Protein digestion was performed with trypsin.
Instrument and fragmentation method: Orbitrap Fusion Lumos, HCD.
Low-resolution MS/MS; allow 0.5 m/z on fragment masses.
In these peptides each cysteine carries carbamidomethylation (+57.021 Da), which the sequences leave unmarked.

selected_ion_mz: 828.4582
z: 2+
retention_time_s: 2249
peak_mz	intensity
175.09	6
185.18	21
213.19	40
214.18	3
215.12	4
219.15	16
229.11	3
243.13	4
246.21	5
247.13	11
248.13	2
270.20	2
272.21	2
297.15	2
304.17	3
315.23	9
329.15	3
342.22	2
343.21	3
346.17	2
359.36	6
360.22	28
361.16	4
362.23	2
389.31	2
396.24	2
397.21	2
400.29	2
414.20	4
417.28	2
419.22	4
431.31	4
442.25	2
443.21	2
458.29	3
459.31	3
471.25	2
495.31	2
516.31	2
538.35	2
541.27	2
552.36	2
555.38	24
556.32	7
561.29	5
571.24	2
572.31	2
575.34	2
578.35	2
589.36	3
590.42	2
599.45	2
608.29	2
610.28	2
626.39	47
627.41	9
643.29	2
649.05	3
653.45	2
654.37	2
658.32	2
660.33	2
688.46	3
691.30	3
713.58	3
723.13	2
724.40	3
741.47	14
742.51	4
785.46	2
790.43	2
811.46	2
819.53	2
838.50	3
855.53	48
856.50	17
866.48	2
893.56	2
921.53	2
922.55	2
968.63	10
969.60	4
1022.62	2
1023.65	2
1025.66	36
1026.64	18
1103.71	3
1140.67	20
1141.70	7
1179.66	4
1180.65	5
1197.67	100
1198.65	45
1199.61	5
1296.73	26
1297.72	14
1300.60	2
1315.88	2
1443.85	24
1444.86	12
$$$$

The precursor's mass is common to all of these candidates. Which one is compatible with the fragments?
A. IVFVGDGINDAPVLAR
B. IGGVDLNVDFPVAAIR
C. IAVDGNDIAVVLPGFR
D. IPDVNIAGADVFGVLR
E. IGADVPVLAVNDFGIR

It is A, IVFVGDGINDAPVLAR. Ion types: b and y; matched: 22 for A, 7 for B, 6 for C, 2 for D and 3 for E.

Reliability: very strong
Fragment annotation:
y1 175.09
y2 246.21
y3 359.36
y4 458.29
y5 555.38
y6 626.39
y7 741.47
y8 855.53
y9 968.63
y10 1025.66
y11 1140.67
y12 1197.67
y13 1296.73
y13++ 649.05
y14 1443.85
b2 213.19
b3 360.22
b4 459.31
b5 516.31
b7 688.46
b13 1297.72
y2-NH3 229.11
y5-NH3 538.35
y7-NH3 724.40
y8-NH3 838.50
y12-H2O 1179.66
b3-NH3 343.21
a2 185.18
a4 431.31
precursor-H2O++ 819.53
b3 isotope 361.16
y5 isotope 556.32
y6 isotope 627.41
y7 isotope 742.51
y8 isotope 856.50
y9 isotope 969.60
y10 isotope 1026.64
y11 isotope 1141.70
y14 isotope 1444.86